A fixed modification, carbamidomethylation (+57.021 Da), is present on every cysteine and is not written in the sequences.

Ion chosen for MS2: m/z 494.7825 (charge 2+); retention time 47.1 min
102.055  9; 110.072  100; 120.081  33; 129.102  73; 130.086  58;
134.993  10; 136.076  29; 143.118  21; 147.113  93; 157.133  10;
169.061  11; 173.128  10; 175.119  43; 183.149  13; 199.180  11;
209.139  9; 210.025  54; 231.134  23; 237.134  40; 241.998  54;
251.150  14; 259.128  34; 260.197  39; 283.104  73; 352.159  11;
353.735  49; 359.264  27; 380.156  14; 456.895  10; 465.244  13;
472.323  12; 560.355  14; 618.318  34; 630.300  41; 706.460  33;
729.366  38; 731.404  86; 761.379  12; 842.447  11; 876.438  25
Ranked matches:
  [-17.0265]-QGNPIHVLK (99%)
Chemical formula: C45H73N13O12
Precursor mass error: +0.3 ppm
Explained intensity: 58%
Bond coverage: 6 of 8
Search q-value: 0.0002
Source protein: Angio-associated migratory cell protein (Aamp, J3QN89)
Order not fixed by the main ion series: Q1-G2, I5-H6
Fragment annotation: 147.113 y1 +K; 260.197 y2 +L; 359.264 y3 +V; 706.460 y6 +PIH; 353.735 y6^2; 169.061 b2 +[-17.0265]-QG; 283.104 b3 +N; 380.156 b4 +P; 630.300 b6 +IH; 729.366 b7 +V; 842.447 b8 +L; 129.102 y1-H2O; 130.086 y1-NH3; 352.159 a4; 209.139 int. HV-CO; 237.134 int. HV; 251.150 int. IH; 560.355 int. PIHVL; 110.072 imm H

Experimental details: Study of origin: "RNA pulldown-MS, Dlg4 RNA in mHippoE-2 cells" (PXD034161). The specimen is from Mus musculus. Sample details: strain: mHippoE-2; material: hippocampal cell line lysate; extract: RNA pulldown, streptavidin-agarose, biotin elution. Peptides were generated by digestion with trypsin. What were the spectra measured on? Q Exactive HF.